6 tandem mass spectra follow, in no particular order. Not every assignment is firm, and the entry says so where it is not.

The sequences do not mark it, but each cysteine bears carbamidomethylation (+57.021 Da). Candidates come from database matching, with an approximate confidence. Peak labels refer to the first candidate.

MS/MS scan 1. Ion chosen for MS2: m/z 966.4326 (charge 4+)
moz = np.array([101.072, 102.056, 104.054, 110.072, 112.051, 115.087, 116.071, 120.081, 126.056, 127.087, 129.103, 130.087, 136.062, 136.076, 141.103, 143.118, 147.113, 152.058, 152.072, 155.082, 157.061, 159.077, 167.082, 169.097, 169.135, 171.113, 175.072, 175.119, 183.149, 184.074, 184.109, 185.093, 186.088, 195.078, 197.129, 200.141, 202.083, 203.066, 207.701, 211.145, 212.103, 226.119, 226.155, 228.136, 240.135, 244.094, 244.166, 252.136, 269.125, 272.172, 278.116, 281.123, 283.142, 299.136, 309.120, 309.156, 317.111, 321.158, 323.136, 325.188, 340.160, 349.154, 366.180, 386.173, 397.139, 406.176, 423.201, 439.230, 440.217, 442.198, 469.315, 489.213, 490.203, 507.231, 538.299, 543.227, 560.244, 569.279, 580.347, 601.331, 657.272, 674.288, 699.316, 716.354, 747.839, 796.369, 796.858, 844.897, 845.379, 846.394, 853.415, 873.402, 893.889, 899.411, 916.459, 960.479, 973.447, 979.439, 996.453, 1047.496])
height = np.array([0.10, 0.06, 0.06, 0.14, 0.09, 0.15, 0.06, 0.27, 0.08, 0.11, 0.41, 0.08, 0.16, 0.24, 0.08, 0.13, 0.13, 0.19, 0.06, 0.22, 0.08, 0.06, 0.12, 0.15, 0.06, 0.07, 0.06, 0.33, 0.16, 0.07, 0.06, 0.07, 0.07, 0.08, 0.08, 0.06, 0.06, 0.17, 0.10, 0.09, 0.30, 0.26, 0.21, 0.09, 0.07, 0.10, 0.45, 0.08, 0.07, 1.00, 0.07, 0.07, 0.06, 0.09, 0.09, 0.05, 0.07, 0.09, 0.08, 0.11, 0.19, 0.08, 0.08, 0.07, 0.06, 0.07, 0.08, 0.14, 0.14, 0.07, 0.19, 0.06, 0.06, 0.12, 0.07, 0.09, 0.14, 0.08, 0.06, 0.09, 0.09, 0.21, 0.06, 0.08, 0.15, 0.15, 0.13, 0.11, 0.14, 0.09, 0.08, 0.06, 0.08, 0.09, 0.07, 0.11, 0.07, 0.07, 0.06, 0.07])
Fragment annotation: 101.07: imm Q, 104.05: imm M, 110.07: imm H, 120.08: imm F, 136.08: imm Y, 175.12: y1, 184.11: a2, 195.08: b2-NH3, 212.10: b2, 252.14: PGP internal, 269.13: GPN internal, 272.17: y2, 281.12: PSN-H2O internal, 283.14: ANP internal, 299.14: PSN internal, 309.12: b3-NH3, 309.16: PPN internal, 340.16: NPQ internal, 366.18: PGPN internal, 423.20: PGPNG internal, 439.23: PQNV internal, 489.21: b4, 538.30: PQNVV internal, 543.23: b5-NH3, 560.24: b5, 569.28: y5-H3PO4, 657.27: b6-NH3, 674.29: b6, 699.32: y12-H3PO4^2, 716.35: y6-H3PO4, 747.84: y13-H3PO4^2, 796.37: y14-H3PO4^2, 844.90: y15-H3PO4^2, 853.42: y7-H3PO4, 873.40: y16-H3PO4^2, 893.89: y15^2, 899.41: b8
Peptide matches:
* NPNYANPQNVVPSNSGPGPNGPPPPNAMMHFNNS[Phospho]PR via the M+1 peak (more likely than not)
* NPNYANPQNVVPSNSGPGPN[Deamidated]GPPPPNAMMHFNNS[Phospho]PR (less likely)

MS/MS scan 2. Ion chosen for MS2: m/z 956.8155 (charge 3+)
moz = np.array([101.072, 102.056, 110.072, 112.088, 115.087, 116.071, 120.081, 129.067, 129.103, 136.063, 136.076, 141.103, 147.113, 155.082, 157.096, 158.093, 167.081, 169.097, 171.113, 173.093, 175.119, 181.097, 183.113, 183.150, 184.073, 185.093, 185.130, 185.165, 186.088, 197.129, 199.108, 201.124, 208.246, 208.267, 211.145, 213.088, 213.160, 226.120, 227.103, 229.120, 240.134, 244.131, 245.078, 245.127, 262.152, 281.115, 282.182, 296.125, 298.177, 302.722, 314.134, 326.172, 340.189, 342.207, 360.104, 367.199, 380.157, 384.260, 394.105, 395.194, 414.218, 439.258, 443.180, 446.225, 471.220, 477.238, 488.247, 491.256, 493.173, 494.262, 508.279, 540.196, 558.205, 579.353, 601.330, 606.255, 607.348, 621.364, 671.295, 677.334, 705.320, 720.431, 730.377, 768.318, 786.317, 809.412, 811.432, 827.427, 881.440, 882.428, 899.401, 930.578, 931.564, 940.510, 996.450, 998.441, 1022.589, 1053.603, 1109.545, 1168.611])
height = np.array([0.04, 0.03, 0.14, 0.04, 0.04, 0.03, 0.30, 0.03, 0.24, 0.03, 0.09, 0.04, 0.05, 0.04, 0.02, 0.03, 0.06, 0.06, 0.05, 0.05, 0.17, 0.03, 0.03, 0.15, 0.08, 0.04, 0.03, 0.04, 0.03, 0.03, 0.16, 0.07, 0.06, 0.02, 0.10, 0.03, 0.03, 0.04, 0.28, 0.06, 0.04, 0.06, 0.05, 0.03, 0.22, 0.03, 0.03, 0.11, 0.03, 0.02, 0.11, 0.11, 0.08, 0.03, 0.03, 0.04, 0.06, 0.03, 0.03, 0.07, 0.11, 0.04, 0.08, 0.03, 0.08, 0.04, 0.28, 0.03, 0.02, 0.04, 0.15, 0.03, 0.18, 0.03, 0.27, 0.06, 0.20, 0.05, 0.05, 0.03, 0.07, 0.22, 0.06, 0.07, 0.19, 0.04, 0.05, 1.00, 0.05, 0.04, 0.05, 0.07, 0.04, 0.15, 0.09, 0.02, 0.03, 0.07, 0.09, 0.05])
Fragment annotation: 102.06: imm E, 112.09: imm R-NH3, 158.09: y1-NH3, 171.11: PT-CO internal, 175.12: y1, 181.10: PT-H2O internal, 183.15: LP-CO internal, 185.17: a2, 199.11: PT internal, 201.12: EV-CO internal, 211.15: LP internal, 213.16: b2, 227.10: PE internal, 229.12: EV internal, 245.08: DE internal, 245.13: y2-NH3, 262.15: y2, 282.18: b3-H3PO4, 296.13: PTD-H2O internal, 314.13: PTD internal, 326.17: PEV internal, 340.19: LPE internal, 360.10: DED internal, 380.16: b3, 414.22: y7^2, 439.26: PEVL internal, 443.18: PTDE internal, 471.22: y4-NH3, 488.25: y4, 493.17: S[Phospho]PEV internal, 508.28: b5-H3PO4, 558.21: PTDED internal, 601.33: y5, 606.26: b5, 607.35: b6-H3PO4, 705.32: b6, 720.43: b7-H3PO4, 730.38: y6, 809.41: y7-H2O, 827.43: y7, 930.58: b9-H3PO4, 940.51: y8, 1053.60: y9, 1168.61: y10
Peptide matches:
* VIS[Phospho]PEVLPLPTDEDLDLLPELPESR via the M+2 peak (almost certain)

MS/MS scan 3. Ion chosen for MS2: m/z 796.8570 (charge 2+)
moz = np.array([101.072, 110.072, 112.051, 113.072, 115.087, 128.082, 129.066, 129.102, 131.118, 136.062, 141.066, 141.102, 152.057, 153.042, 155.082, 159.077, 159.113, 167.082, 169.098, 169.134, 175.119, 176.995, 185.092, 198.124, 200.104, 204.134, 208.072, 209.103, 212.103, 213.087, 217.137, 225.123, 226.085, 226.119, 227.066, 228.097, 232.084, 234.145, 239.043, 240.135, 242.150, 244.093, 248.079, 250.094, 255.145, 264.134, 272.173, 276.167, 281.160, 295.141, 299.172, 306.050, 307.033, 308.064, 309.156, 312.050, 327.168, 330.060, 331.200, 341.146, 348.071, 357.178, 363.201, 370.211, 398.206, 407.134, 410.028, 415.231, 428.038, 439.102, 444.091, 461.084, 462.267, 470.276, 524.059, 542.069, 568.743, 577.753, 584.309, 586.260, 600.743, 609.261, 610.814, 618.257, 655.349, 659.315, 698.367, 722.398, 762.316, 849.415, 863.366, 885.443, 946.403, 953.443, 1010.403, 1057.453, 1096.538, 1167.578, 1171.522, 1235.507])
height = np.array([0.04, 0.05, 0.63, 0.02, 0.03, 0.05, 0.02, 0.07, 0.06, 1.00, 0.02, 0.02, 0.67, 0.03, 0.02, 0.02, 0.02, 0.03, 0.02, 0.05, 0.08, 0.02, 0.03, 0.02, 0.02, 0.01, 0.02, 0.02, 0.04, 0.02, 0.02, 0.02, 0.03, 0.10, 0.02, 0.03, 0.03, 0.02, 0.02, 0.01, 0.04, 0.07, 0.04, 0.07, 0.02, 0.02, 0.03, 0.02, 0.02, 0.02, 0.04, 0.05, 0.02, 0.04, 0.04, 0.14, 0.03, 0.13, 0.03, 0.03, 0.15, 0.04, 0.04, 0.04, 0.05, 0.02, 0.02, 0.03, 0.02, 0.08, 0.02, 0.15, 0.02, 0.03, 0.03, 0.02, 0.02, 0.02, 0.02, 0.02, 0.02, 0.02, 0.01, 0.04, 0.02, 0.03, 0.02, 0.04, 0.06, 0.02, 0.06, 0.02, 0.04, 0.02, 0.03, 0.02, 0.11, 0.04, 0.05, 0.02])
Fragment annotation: 141.07: b2-H3PO4, 175.12: y1, 228.10: b3-H3PO4, 239.04: b2, 255.15: y2-NH3, 272.17: y2, 308.06: b3-H2O, 327.17: b4-H3PO4, 398.21: b5-H3PO4, 407.13: b4-H2O, 470.28: y4, 584.31: y5, 655.35: y6, 885.44: y8, 1096.54: y10, 1167.58: y11
Peptide matches:
* S[Phospho]ASVAPNTEANPTPR via the M+1 peak (highly likely)
* SAS[Phospho]VAPNTEANPTPR via the M+1 peak (less likely)

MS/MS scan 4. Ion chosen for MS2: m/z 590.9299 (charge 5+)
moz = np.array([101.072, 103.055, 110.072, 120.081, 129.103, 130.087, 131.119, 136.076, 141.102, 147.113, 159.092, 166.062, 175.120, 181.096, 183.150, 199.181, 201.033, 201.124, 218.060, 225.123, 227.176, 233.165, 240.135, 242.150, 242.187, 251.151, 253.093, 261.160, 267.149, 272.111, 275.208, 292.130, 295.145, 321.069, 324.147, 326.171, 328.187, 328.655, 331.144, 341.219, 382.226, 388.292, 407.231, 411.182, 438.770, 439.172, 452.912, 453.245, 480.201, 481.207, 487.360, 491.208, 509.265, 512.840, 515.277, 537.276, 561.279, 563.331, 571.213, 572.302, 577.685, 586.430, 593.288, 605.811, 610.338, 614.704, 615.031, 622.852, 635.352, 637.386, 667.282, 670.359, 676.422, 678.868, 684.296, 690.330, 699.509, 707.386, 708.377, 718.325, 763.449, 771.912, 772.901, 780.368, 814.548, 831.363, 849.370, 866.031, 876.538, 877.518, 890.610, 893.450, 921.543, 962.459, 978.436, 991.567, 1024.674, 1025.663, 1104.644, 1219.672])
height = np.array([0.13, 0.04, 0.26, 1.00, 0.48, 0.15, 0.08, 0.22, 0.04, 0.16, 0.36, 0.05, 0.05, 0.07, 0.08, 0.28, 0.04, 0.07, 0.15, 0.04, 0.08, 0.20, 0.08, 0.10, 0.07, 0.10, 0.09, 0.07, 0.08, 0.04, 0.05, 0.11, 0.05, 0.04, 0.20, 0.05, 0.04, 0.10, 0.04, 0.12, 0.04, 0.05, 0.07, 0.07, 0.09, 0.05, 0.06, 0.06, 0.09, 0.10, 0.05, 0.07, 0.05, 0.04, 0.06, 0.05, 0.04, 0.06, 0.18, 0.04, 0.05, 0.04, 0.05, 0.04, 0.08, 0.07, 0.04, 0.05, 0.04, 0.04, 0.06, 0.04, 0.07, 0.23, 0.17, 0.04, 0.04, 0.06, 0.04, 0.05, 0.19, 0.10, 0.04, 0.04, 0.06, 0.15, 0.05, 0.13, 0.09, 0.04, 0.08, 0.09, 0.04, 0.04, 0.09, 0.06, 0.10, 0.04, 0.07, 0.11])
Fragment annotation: 101.07: imm Q, 110.07: imm H, 120.08: imm F, 129.10: y1-H2O, 130.09: y1-NH3, 147.11: y1, 251.15: b2, 275.21: y2, 326.17: PID internal, 328.19: DIV internal, 388.29: y3, 411.18: b3, 487.36: y4, 512.84: y9^2, 571.21: b4, 577.69: y16^3, 586.43: y5, 684.30: b5, 699.51: y6, 814.55: y7, 831.36: b6, 866.03: y16^2, 921.54: y17-NH3^2, 978.44: b7, 1024.67: y9
Peptide matches:
* IHCCLFFIQPSGHSLKPIDIVVLKK via the M+1 peak (highly likely)

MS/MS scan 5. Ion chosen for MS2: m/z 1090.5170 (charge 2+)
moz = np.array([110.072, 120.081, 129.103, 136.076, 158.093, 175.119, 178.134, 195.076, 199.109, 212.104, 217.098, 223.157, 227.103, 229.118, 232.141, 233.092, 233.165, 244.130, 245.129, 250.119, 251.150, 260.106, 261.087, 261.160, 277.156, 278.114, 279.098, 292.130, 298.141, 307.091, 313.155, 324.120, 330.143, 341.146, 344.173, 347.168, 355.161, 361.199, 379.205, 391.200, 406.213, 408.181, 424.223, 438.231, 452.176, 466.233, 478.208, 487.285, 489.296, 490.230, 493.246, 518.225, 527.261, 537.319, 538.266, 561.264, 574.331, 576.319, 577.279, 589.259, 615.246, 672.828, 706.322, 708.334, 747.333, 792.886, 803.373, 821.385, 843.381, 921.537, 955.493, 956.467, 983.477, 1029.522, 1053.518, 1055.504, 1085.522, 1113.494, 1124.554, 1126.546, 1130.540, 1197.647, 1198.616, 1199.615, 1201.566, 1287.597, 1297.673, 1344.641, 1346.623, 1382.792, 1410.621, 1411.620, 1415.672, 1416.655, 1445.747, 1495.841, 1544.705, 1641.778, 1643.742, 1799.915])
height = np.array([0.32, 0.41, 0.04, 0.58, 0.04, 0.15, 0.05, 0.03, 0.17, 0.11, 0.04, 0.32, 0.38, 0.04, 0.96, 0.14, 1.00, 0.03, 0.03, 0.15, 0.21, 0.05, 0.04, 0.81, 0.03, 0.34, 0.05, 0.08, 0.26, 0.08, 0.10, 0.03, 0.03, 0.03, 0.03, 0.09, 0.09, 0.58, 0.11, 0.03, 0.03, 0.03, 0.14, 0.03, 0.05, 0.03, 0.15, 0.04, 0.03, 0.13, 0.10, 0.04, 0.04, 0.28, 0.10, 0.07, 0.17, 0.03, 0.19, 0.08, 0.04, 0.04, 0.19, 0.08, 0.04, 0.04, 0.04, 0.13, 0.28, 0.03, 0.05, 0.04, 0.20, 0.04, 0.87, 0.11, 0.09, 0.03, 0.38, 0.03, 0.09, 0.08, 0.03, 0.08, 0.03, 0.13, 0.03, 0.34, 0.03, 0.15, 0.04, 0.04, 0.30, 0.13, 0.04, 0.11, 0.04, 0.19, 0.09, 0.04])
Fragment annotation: 110.07: imm H, 120.08: imm F, 136.08: imm Y, 158.09: y1-NH3, 175.12: y1, 199.11: PE-CO internal, 212.10: NP internal, 223.16: IH-CO internal, 227.10: PE internal, 229.12: EV internal, 232.14: y2, 233.17: a2, 250.12: YN-CO internal, 251.15: IH internal, 261.16: b2, 277.16: IY internal, 278.11: YN internal, 292.13: AGY internal, 298.14: PEA internal, 330.14: y3-NH3, 341.15: NPE internal, 347.17: y3, 355.16: PEAG internal, 391.20: IYN internal, 406.21: b3-H2O, 424.22: b3, 478.21: y4, 518.23: PEAGY internal, 527.26: y9^2, 538.27: b4, 576.32: PIHEV internal, 577.28: y5, 589.26: PEAGYA internal, 672.83: y12^2, 706.32: y6, 708.33: y13^2, 747.33: b6-NH3, 792.89: b14-H2O^2, 821.39: y15^2, 843.38: y7, 956.47: y8, 1053.52: y9, 1124.55: y10, 1344.64: y12, 1415.67: y13, 1544.71: y14, 1641.78: y15
Peptide matches:
* FIYNPEAGYAPIHEVMDGR via the M+1 peak (almost certain)

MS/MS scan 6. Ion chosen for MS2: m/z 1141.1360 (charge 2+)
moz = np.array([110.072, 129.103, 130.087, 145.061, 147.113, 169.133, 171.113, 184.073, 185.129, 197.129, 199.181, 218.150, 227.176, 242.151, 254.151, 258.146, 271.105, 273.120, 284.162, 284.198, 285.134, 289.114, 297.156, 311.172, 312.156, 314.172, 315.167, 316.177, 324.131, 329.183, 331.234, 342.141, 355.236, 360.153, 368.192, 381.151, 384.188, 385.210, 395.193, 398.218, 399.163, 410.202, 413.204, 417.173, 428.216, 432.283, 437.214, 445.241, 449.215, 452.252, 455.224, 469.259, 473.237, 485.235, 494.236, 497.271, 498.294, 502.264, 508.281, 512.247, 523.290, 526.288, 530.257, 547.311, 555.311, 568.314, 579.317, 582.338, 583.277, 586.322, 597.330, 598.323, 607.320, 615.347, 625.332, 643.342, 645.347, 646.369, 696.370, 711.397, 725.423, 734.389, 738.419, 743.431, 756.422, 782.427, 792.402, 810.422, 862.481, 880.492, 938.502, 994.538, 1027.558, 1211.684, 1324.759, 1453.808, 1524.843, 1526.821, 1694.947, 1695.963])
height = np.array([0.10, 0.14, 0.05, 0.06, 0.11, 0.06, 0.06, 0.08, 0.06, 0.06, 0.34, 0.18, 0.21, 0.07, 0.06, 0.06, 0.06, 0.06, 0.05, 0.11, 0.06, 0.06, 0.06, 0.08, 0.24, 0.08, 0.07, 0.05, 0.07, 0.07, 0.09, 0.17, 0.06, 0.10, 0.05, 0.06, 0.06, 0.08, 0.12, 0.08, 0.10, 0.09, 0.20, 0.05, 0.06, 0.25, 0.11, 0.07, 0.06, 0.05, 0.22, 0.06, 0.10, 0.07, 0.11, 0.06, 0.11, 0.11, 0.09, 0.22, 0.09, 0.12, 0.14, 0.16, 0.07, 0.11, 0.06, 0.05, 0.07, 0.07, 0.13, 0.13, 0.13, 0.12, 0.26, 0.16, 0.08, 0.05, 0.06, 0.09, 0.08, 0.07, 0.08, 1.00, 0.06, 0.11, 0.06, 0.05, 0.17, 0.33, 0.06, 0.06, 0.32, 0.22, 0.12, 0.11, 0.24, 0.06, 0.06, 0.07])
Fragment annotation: 110.07: imm H, 129.10: y1-H2O, 130.09: y1-NH3, 145.06: GS internal, 147.11: y1, 169.13: PV-CO internal, 171.11: LG internal, 185.13: IA internal, 197.13: PV internal, 199.18: a2, 218.15: y2, 227.18: b2, 242.15: AGI internal, 258.15: LGS internal, 273.12: GSAG internal, 284.20: b3, 285.13: FH internal, 289.11: GSGS internal, 312.16: PVD internal, 314.17: IAE internal, 315.17: LGSG internal, 329.18: SAGI internal, 331.23: y3, 385.21: AELA internal, 398.22: IFH internal, 413.20: PVDT internal, 432.28: y4, 449.22: HPVD internal, 469.26: AIFH internal, 497.27: b6-H2O, 526.29: PVDTI internal, 547.31: y5, 568.31: b7-H2O, 586.32: b7, 615.35: a8, 625.33: b8-H2O, 643.34: b8, 725.42: y7-H2O, 738.42: b9-H2O, 743.43: y7, 756.42: b9, 862.48: y8-H2O, 880.49: y8, 938.50: b11-H2O, 1027.56: y9, 1211.68: y11, 1324.76: y12, 1453.81: y13, 1524.84: y14, 1694.95: y16, 1695.96: y16 iso1
Peptide matches:
* LLGSGSAGIAELAIFHPVDTIAK via the M+1 peak (almost certain)

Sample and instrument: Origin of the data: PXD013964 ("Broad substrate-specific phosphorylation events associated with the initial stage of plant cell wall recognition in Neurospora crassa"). Source organism: Neurospora crassa. Digestion of the proteins employed trypsin. Spectra were acquired on Q Exactive.